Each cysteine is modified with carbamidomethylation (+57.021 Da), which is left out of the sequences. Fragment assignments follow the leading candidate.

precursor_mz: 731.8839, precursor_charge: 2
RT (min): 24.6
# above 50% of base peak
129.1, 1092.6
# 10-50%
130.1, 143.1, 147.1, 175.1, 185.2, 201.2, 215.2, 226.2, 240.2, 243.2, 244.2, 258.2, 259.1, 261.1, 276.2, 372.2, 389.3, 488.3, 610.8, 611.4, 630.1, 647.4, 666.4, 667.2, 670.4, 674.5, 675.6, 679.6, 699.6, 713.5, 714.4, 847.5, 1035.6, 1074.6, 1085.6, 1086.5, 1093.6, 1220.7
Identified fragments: y1-H2O = 129.1, y10 = 1092.6, y11++ = 610.8, y1 = 147.1, y2-H2O = 258.2, a2 = 215.2, b2 = 243.2, y10 M+1 = 1093.6, y12++ = 675.6, y2 = 276.2, y3 = 389.3, y12-H2O++ = 666.4, y9 = 1035.6, b10 = 1074.6, y7 = 847.5, y11 = 1220.7, y3-NH3 = 372.2, y5 = 647.4, b2-NH3 = 226.2
Suggested sequence: IEKGSTSLEELEK
Estimated confidence: almost certain, 99%
Mods: none
Chemical formula: C62H107N15O25
Precursor error: -2.1 ppm
Matched intensity: 56%
Cleavages seen: 9 of 12
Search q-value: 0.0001
Source protein: Xylose isomerase (A0A913Y744)
Protein positions: 418-430
Taxon: Exaiptasia diaphana
Neutral mass: 1461.753 Da

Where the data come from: Species of origin: Exaiptasia diaphana. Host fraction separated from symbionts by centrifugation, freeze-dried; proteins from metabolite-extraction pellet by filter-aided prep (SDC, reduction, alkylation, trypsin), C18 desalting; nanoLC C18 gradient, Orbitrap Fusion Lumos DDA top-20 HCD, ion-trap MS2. Sample conditions: material: host tissue fraction (symbionts removed). The sample was digested using trypsin. Mass spectrometer Orbitrap Fusion Lumos, fragmentation HCD. Fragment masses are of low resolution, good to about 0.5 m/z.